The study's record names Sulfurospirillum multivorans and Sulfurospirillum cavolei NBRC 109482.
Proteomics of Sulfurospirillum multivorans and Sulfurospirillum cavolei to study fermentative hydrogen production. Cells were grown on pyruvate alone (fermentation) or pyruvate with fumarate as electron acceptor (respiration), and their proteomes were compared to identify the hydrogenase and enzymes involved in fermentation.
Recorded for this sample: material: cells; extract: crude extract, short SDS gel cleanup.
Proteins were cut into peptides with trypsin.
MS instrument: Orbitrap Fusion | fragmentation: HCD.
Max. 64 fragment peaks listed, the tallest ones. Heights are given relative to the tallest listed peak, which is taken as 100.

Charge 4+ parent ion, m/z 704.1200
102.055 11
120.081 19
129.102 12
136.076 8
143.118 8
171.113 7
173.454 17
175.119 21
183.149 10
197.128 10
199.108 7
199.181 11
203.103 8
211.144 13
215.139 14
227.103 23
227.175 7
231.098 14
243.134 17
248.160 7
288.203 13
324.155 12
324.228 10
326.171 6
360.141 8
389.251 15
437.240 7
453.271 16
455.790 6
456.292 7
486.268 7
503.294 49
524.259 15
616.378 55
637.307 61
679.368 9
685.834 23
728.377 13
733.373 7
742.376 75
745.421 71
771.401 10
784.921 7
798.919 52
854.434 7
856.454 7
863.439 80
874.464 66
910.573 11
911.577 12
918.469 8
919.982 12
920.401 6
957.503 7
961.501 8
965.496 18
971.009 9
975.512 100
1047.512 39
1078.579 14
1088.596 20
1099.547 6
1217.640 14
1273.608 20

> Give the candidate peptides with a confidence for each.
{"KREEVEFEPEPLLEITEEINTIR": "confident"}

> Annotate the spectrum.
975.512 y8; 863.439 b14++; 742.376 b12++; 745.421 y6; 874.464 y7; 637.307 b10++; 616.378 y5; 798.919 b13++; 503.294 y4; 1047.512 b8; 685.834 b11++; 227.103 EP internal; 175.119 y1; 1088.596 y9; 1273.608 b10; 120.081 immonium F; 243.134 LE internal; 453.271 EPLL internal; 524.259 b8++; 389.251 y3; 1217.640 y10; 215.139 IT internal; 231.098 TE internal; 288.203 y2; 211.144 PL internal; 324.155 PEP internal; 919.982 b15++; 199.181 LL-CO internal; 102.055 immonium E; 183.149 PL-CO internal; 197.128 IT-H2O internal; 771.401 b6; 324.228 PLL internal; 679.368 PEPLLE internal; 918.469 b7; 360.141 TEE internal; 203.103 TE-CO internal; 961.501 b16-H2O++; 854.434 b14-H2O++; 227.175 LL internal; 957.503 y8-H2O; 199.108 EP-CO internal; 486.268 y4-NH3; 437.240 PEPL internal; 733.373 b18+++; 856.454 y7-H2O; 1099.547 b18++

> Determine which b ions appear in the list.
b6, b7, b8, b10, b11, b12, b13, b14, b15 and b18.

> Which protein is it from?
Campylobacter invasion antigen D C-terminal domain-containing protein (SMUL_2154, A0AA86E341, Sulfurospirillum multivorans), residues 31 to 53.

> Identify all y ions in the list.
y1, y2, y3, y4, y5, y6, y7, y8, y9 and y10.